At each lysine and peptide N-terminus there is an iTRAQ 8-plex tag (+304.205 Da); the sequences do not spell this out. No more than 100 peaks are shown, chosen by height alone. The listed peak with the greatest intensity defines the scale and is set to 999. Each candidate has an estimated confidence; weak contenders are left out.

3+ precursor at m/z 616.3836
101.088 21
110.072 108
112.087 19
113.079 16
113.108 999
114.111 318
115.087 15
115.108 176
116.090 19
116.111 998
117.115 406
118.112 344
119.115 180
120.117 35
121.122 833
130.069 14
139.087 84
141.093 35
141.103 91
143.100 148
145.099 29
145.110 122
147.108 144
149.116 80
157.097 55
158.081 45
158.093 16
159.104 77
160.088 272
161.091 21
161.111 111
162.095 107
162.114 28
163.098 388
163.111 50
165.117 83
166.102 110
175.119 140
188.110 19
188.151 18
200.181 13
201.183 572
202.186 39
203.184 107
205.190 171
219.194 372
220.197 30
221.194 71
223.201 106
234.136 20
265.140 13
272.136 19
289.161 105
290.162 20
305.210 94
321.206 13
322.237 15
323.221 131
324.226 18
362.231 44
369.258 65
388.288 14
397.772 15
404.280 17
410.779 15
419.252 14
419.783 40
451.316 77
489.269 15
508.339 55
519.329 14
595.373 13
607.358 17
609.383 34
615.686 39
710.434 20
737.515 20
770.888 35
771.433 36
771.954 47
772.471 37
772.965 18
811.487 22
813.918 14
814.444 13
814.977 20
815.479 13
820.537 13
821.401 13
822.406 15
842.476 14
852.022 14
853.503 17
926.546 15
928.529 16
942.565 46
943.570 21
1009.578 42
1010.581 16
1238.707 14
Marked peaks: reporter (113.108), reporter (114.111), reporter (115.108), reporter (116.111), reporter (117.115), reporter (118.112), reporter (119.115), reporter (120.117), reporter (121.122), tag ion (305.210), b1^2+ (369.258), b2-H2O^2+ (410.779), b2^2+ (419.783), y1 (451.316), y2 (508.339), y3 (609.383), y4 (710.434), b1 (737.515), y5 (811.487), b2-H2O (820.537), y7 (1009.578), y7 13C (1010.581)
Top hit: KTPTTTTGK (prob. 0.90)
PTMs: only the fixed ones | Elemental formula: C60[13C]21H143N20[15N]3O24 | Cleavages seen: 7 of 8 | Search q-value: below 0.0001 | Species: Acanthochromis polyacanthus | Measured neutral mass: 1846.129 Da | Order taken from the database: P3-T4

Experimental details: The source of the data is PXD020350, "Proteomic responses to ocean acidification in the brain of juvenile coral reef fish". Biological source: Acanthochromis polyacanthus. The sample: material: whole brain; time: juvenile, 5 weeks old; extract: protein, tryptic peptides, SCX fractionated; mixed channels: control and elevated CO2 (short-term, long-term, inter-generational) for sensitive and tolerant parental phenotypes. enzyme=trypsin. Instrument used: Q Exactive HF.